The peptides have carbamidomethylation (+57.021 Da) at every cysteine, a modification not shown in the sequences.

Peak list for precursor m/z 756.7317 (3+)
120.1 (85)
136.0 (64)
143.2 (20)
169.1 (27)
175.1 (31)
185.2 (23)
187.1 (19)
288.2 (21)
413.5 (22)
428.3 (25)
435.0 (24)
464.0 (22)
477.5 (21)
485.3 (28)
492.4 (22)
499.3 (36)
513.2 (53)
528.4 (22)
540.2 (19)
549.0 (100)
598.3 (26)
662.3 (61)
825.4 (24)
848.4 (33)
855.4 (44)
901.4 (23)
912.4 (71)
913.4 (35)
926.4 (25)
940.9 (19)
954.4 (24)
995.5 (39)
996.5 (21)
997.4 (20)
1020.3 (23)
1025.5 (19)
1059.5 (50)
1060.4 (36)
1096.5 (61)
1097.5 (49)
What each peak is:
  175.1 y1
  288.2 y2
  662.3 y5
  825.4 y6
  413.5 y6^2
  912.4 y7
  1059.5 y8
  855.4 b8
  428.3 b8^2
  954.4 b9
  1025.5 b10
  513.2 b10^2
  1096.5 b11
  549.0 b11^2
  540.2 b11-NH3^2 or b11-H2O^2
  120.1 immonium F
  136.0 immonium Y
  913.4 y7+i
  1060.4 y8+i
  1097.5 b11+i
Peptide matches:
  GLANRDEVVAAIFSYLNM[Oxidation]LR | 99%
Modified residues: oxidation on M18 | Monoisotopic mass: 2267.1732 Da | Bond coverage: 10 of 19 | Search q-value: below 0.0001 | Residues whose order the peaks leave open: G1-V8, L16-M18

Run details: In terms of species, the sample is from Salmonella phage SPN3US. Conditions of this sample: material: cells; medium: M9CA medium with glucose. Digestion was done with trypsin. Spectra from Orbitrap Fusion Lumos. Low-resolution MS/MS; allow 0.5 m/z on fragment masses.